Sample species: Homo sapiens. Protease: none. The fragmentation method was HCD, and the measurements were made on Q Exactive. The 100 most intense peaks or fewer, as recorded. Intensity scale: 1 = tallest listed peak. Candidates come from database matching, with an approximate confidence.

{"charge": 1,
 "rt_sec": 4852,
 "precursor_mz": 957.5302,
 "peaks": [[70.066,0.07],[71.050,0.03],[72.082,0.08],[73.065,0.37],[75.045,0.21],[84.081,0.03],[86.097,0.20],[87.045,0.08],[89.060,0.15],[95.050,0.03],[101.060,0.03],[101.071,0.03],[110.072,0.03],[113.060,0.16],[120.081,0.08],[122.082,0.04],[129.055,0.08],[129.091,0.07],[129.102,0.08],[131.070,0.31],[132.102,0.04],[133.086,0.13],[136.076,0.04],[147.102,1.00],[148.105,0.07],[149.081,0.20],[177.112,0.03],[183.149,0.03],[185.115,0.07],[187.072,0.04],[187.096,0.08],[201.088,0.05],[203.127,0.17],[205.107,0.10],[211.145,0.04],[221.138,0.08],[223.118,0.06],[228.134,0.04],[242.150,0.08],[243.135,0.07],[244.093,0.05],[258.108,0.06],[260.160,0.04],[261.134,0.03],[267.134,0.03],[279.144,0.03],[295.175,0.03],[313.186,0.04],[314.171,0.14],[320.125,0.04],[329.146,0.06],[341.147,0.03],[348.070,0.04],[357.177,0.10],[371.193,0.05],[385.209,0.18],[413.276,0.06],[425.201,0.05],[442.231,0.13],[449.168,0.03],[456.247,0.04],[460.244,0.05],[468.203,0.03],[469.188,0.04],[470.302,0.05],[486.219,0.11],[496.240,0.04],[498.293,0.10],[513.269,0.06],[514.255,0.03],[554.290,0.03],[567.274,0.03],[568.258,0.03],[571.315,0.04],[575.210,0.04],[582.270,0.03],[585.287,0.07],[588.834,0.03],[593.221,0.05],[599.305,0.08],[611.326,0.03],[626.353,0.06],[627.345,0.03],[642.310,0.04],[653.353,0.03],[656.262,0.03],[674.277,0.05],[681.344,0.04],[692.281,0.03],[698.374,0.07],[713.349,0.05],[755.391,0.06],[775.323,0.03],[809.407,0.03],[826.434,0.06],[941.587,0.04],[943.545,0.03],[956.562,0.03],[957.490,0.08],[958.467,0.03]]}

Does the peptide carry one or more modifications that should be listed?
No, none to report.

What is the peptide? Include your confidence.
AELALQEAI
Chance of being right: 0.99
Next best: none

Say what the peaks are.
imm. L/I = 86.097, imm. Q = 101.071, y1 = 132.102, b2 = 201.088, b3 = 314.171, b4 = 385.209, y4-H2O = 442.231, y4 = 460.244, b5 = 498.293, b6 = 626.353, b7 = 755.391, b8-NH3 = 809.407, b8 = 826.434

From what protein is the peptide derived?
Anaphase-promoting complex subunit 5 (ANAPC5, Q9UJX4), residues 320 to 328.

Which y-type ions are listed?
y1 and y4.

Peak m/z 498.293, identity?
You are looking at b5 at m/z 498.293, which corresponds to the first 5 residues (AELAL), charge 1+.